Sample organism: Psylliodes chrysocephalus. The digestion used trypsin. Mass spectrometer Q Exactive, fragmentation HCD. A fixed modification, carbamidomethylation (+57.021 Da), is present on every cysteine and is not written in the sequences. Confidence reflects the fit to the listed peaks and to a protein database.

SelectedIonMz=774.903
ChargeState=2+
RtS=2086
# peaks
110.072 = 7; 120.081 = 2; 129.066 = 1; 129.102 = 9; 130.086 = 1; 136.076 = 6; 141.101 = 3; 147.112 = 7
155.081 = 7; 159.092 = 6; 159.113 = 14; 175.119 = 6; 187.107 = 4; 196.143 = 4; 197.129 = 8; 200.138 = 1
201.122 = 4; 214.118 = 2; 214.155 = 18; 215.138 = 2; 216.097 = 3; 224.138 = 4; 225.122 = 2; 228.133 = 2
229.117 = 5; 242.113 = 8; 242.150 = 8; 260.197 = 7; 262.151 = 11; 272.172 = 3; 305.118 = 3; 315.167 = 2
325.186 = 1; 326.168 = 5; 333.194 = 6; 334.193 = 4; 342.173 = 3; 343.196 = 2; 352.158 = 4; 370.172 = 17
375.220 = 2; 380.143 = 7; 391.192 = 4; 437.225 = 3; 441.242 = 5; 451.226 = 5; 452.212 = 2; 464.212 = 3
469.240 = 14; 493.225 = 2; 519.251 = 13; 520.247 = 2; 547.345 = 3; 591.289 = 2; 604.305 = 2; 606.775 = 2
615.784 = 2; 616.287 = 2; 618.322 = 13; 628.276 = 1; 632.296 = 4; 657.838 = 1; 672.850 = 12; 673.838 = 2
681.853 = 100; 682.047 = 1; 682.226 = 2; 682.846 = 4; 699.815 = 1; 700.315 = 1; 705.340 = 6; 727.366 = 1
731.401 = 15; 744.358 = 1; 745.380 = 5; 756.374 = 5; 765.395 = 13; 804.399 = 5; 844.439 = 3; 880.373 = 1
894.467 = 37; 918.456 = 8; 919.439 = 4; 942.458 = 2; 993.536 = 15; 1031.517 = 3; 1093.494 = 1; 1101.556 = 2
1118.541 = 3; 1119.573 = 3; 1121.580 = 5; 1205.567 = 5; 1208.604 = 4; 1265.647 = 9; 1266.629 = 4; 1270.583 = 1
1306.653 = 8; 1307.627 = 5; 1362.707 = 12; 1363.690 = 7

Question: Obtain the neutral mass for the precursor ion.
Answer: 1547.791 Da, from (m/z − 1.00728) × 2.

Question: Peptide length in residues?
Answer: 14 residues long.

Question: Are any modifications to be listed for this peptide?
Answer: No, none to report.

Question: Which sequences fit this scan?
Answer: SVPGSQVYLVQESR (prob. 0.99)

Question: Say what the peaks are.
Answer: 136.076 [immonium Y]; 155.081 [internal PG]; 159.113 [a2]; 175.119 [y1]; 187.107 [b2]; 197.129 [internal VP]; 200.138 [internal QV-28]; 216.097 [internal SQ]; 228.133 [internal QV]; 242.113 [internal PGS]; 262.151 [y2]; 315.167 [internal SQV]; 370.172 [internal PGSQ]; 391.192 [y3]; 469.240 [internal PGSQV]; 519.251 [y4]; 618.322 [y5]; 672.850 [y12-18^2]; 681.853 [y12^2]; 731.401 [y6]; 894.467 [y7]; 993.536 [y8]; 1121.580 [y9]; 1265.647 [y11]; 1362.707 [y12]

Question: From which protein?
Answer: Paramyosin (PSYICH_LOCUS13448, A0A9P0GES1), residues 861 to 874.

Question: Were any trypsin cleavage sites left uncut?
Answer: Zero missed sites.